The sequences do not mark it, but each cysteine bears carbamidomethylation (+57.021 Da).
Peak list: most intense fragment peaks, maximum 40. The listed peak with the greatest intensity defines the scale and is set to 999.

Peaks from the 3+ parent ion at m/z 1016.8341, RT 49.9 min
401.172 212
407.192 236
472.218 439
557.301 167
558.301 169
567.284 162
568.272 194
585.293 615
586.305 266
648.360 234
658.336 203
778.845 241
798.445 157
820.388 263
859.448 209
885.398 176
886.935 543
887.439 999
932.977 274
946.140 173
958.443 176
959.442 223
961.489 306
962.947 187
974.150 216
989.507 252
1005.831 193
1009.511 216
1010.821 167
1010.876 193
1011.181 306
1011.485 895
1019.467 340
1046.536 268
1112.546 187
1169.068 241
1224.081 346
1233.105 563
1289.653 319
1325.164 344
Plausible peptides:
- GASGQAIQNMNLMFGLEETTGLHLKPSGF [0.60]
Precursor neutral mass: 3047.480 Da
Identified fragments: 407.192 y4 | 648.360 y6 | 401.172 b5 | 472.218 b6 | 585.293 b7 | 958.443 b10 | 1224.081 y22-NH3(2+) | 567.284 b7-H2O | 568.272 b7-NH3 | 557.301 a7 | 1010.821 precursor-H2O(3+)

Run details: The biological source of the sample is Flavobacterium sp. F52. Enzyme: trypsin. Recorded on Orbitrap Fusion.